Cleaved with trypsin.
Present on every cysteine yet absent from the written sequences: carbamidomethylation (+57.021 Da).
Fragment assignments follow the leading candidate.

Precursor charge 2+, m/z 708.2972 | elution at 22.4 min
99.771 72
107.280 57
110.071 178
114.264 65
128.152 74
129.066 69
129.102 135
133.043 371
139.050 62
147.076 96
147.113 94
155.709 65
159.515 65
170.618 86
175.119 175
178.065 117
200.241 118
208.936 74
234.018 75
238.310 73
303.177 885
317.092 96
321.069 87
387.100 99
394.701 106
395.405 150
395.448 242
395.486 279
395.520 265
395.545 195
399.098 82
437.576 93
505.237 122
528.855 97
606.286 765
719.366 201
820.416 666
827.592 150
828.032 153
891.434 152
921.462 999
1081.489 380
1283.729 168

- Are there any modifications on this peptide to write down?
  Negative.

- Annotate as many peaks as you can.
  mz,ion
175.119,y1 +R
303.177,y2 +Q
505.237,y4 +SD
606.286,y5 +T
719.366,y6 +L
820.416,y7 +T
921.462,y8 +T
1081.489,y9 +C
317.092,b3-H2O
147.076,a2
321.069,internal-CC
133.043,imm C(cam)

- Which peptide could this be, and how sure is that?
  SSCCTTLTSDQR
Assignment confidence: near certain, 99%

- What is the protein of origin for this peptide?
  BTB domain-containing protein (A0A5K4F8A7), residues 947 to 958.

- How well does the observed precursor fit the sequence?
  theoretical_mz=708.2981; error=-1.3 ppm.